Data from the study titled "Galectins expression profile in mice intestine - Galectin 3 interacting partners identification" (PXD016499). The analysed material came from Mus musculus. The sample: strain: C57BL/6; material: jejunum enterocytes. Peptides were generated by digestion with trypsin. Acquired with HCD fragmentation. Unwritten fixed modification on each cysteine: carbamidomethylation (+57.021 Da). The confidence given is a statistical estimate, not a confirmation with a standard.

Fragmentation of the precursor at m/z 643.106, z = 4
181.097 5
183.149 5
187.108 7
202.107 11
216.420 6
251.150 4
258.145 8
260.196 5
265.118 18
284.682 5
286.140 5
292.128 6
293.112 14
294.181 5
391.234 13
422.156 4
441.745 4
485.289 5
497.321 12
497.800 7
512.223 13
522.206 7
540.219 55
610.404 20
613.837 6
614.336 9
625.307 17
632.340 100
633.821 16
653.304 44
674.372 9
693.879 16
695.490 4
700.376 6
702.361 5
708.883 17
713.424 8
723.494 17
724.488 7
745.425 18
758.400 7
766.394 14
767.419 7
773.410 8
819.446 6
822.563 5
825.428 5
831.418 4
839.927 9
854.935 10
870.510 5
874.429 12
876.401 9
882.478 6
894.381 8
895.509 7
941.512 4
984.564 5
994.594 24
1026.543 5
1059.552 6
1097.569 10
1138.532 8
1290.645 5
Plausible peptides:
1. RLNIIIVSEGAIDMQNKPITSEK | 90%
Elemental formula: C111H193N31O36S | Bond coverage: 9 of 22 | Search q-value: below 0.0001 | Observed mass: 2568.395 Da | Stretches of unproven order: R1-L2, N3-I4, S8-E9, G10-A11, D13-K17, P18-K23
Peak identities: y2-18 (258.15), b4 (497.32), b5 (610.40), y6 (674.37), a6 (695.49), y12^2 (702.36), b6 (723.49), y14^2 (766.39), y21^3 (767.42), b7 (822.56), y16^2 (874.43), y9-18 (1026.54), y11 (1290.65)